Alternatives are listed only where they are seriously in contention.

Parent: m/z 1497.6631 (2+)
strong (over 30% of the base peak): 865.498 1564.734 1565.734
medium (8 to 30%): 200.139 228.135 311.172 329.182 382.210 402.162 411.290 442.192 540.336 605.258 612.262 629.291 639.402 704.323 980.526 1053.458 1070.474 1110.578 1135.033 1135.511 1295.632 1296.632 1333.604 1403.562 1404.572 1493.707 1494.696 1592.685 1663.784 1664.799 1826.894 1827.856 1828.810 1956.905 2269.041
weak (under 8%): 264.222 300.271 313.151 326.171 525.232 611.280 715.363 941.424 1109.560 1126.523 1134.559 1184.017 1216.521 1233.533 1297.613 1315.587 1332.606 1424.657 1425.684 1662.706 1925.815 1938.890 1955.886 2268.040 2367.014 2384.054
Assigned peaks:
y2	264.222
y3	411.290
y4	540.336
y5	639.402
y7	865.498
y8	980.526
y9	1109.560
y11	1295.632
y14	1662.706
b2	228.135
b3	329.182
b6	629.291
b9	941.424
b10	1070.474
b11	1233.533
b12	1332.606
y13-H3PO4	1493.707
y14-H3PO4	1564.734
y15-H3PO4	1663.784
y17-H3PO4	1955.886
y20-H3PO4	2268.040
b3-H2O	311.172
b4-H2O	382.210
b6-H2O	611.280
b6-NH3	612.262
b10-NH3	1053.458
b11-NH3	1216.521
b12-NH3	1315.587
a2	200.139
int(PSQ)	313.151
int(PEV)	326.171
int(TAND)	402.162
int(PSQE)	442.192
int(PSQEY)	605.258
int(PSQEYV)	704.323
int(PEVEFL)	715.363
y11 isotope	1296.632
b12 isotope	1333.604
y14-H3PO4 isotope	1565.734
y15-H3PO4 isotope	1664.799
y17-H3PO4 isotope	1956.905
Best match: NLTANDPSQEYVAS[Phospho]EGEEDPEVEFLK[Label:2H(4)]
Confidence: confident
Mods: phosphorylation on S14 and a SILAC label on K26; Elemental formula: C125H185[2H]4N30O53P; Monoisotopic mass: 2993.3005 Da; Intensity explained: 73%; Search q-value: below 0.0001; From protein: Corepressor interacting with RBPJ 1 (CIR1, Q86X95); Taxon: Homo sapiens; Precursor neutral mass: 2993.312 Da

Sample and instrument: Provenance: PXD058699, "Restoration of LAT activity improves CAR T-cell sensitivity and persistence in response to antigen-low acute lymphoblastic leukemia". Source species: Homo sapiens. Sample conditions: strain: Jurkat (CD22BBz CAR clone) co-incubated with NALM6; material: cells; time: 15 min co-incubation; extract: phosphopeptides (TiO2 and Fe-NTA enrichment); fraction: high pH fraction 5. The digest was prepared with trypsin. Spectra from Q Exactive HF-X, fragmentation method HCD.